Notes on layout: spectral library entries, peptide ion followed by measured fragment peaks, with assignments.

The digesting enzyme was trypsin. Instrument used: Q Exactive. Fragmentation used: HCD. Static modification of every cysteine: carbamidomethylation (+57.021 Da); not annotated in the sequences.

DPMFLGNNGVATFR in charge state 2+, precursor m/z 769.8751
153.102:4
155.081:7 int(AT-H2O)
158.092:3 y1-NH3
159.090:6
169.133:3
173.091:11 int(AT)
173.128:6
174.057:8
175.118:21 y1
183.076:3
185.091:21 a2
185.128:3
196.059:6
201.086:15
201.104:14 int(PM-CO)
201.123:6
213.086:36 b2
217.133:8
226.118:3
229.099:17 int(PM)
233.164:9 int(FL-CO)
244.165:6
251.120:8
261.156:3 int(FL)
262.151:3
270.106:17
286.154:4
303.099:4
303.177:7
326.115:22 b3-H2O
341.181:9
344.125:58 b3
369.175:7
376.171:8
399.208:7
423.233:9 y3
463.199:11 a4
473.183:4 b4-H2O
474.283:3
491.193:27 b4
494.273:16 y4
512.291:4
595.804:3
604.276:12 b5
650.362:14 y6
675.355:8
764.395:8 y7
822.421:12
878.449:17 y8
888.471:7
918.442:12 y9-NH3
921.483:7
935.464:100 y9
1031.517:7 y10-NH3
1035.521:4
1048.547:81 y10
1093.527:8
1094.548:7
1132.591:18
1190.588:20
1191.590:21
1195.613:34 y11
1197.640:5
1326.646:13 y12
Match probability: 99%

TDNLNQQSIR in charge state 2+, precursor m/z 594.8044
158.093:5 y1-NH3
167.082:5
171.077:17
171.113:6
175.119:57 y1
182.129:12
183.113:37 int(SI-H2O)
185.093:44
187.071:5
189.088:16 a2
200.140:32 int(NL-CO)
201.124:26 int(SI)
210.125:6
211.108:16
213.087:79
214.119:5
217.083:42 b2
228.135:13 int(NL)
229.119:11
230.078:11 int(DN)
248.162:4
284.163:9
288.204:15 y2
300.083:4
312.155:6
313.114:6 b3-H2O
331.125:38 b3
335.193:17
355.162:13
356.072:4
375.236:29 y3
383.219:4
395.193:6
444.212:6 b4
486.269:6 y4-NH3
496.208:6
503.296:34 y4
512.256:5
586.793:10
606.347:17
613.301:19
614.323:16 y5-NH3
631.356:37 y5
660.344:11
681.306:5
721.379:5
728.371:18 y6-NH3
745.397:100 y6
747.394:6
755.378:4
756.366:6
773.389:16
776.366:19
818.428:46
846.404:26
858.481:30 y7
877.415:51
959.494:12
963.466:12
972.522:31 y8
976.482:11
977.500:6
1087.556:10 y9
1098.517:15
Match probability: 99%

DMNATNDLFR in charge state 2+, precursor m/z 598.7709
153.065:11
155.080:22
157.095:6
157.132:6
158.091:21 y1-NH3
159.075:6
159.090:8
169.096:5
169.132:7
171.075:73
171.111:6
171.148:8
172.114:7
175.118:70 y1
185.091:6
185.163:23
186.085:13 int(NA)
186.121:6
187.070:12
187.143:17
197.127:13
201.122:24
203.119:6
210.024:13
213.157:7
215.137:16
217.135:22
219.078:100 a2
229.062:5 b2-H2O
247.073:32 b2
249.158:6
255.145:5
265.117:14
272.168:18
322.185:19 y2
361.115:22 b3
384.153:7
389.143:5
408.187:6
435.268:30 y3
483.749:5
492.253:12
550.293:16 y4
561.311:7
571.332:6
664.336:35 y5
683.344:7
686.352:6
690.358:12
765.385:67 y6
767.298:7
779.403:7
818.411:7 y7-H2O
836.417:46 y7
844.442:6
846.408:8
868.432:16
905.436:5
933.431:30 y8-NH3
950.462:71 y8
952.475:6
967.462:7
983.494:12
1092.486:6
Match probability: 99%

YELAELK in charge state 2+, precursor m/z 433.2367
157.132:8 int(LA-CO)
159.091:2
164.070:1
173.091:1 int(AE-CO)
173.128:1
175.118:5
185.127:26 int(LA)
197.128:5
199.107:3
201.086:19 int(AE)
201.122:6
202.085:19
208.952:5
210.949:6
215.138:11 int(EL-CO)
220.095:4
225.122:3 int(EL-H2O)
227.101:3
237.134:4
239.112:1
242.185:8 y2-H2O
243.133:10 int(EL)
247.106:4
260.195:57 y2
263.138:3
265.117:100 a2
268.164:4
276.085:1
286.175:3
293.111:41 b2
294.180:1
296.159:9 int(ELA-H2O)
301.167:3
310.174:4
314.132:1
314.169:51 int(ELA)
338.180:4
371.227:18 y3-H2O
375.232:6
389.238:12 y3
391.232:4
397.207:1
399.258:5
406.194:1 b3
409.242:1
420.222:1
425.199:6
427.255:5 int(LAEL)
442.264:3 y4-H2O
443.210:13 int(ELAE)
460.274:33 y4
471.267:1
483.228:2
501.242:4
504.276:4
528.298:1
533.303:3
573.358:69 y5
600.309:3
601.326:14
623.304:2
684.390:13 y6-H2O
702.399:35 y6
Match probability: 99%

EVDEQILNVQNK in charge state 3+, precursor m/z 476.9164
159.090:39
171.111:14
173.127:100
175.118:25
183.111:52
186.122:18
193.096:27
199.179:26
201.122:55 a2
211.104:14 b2-H2O
216.133:16
219.078:13
221.089:14
226.118:15
228.133:24
239.112:33
244.164:14
245.075:47
246.179:39
261.154:30 y2
283.143:17
292.127:24
294.178:14
326.132:22 b3-H2O
331.160:24
333.214:12
343.207:14
344.143:16 b3
349.148:44
356.227:15
357.210:30
371.198:24
372.185:34 y3-NH3
373.133:31
374.237:13
389.209:18 y3
442.276:21
445.745:16
446.184:52
455.174:14 b4-H2O
473.187:13 b4
488.276:23 y4
496.218:14
498.264:23
499.278:16
509.248:15
519.251:15
520.252:21
537.302:21
538.247:20
559.272:30
585.296:13 y5-NH3
589.343:26
594.321:98
602.323:60 y5
666.315:16
667.318:38
688.303:14
704.387:18
715.411:20 y6
726.371:15
736.426:25
741.388:55
752.404:68
Match probability: 99%

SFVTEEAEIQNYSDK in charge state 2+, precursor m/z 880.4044
157.096:6
169.096:10
173.128:8 int(VT-CO)
175.118:16
183.111:7 int(VT-H2O)
185.163:6
186.085:6
187.144:7
201.122:32 int(VT)
203.101:10 int(TE-CO)
207.112:95 a2
213.085:7 int(TE-H2O)
215.138:8
217.131:9
226.118:8
228.132:27
231.096:14 int(TE)
235.106:100 b2
242.148:8 int(IQ)
244.091:10
245.127:44
262.138:12 y2
278.146:6
280.128:6
293.109:8
312.117:6
331.763:7
334.175:15 b3
342.126:9
344.195:34
349.169:33 y3
367.134:10
392.300:7
435.219:9 b4
444.267:8
472.256:82
505.261:8
512.235:14 y4
513.231:9
543.328:11
571.317:44
580.240:7
626.273:46 y5
630.289:8
659.327:7
736.316:12 y6-H2O
754.331:35 y6
759.377:9
860.394:12
867.414:11 y7
900.382:10
996.455:37 y8
1023.388:8
1059.502:10
1067.498:46 y9
1068.528:10
1178.520:13 y10-H2O
1196.540:36 y10
1197.521:11
1286.698:16
1325.570:33 y11
1326.590:13
1426.639:58 y12
1427.620:36
Match probability: 99%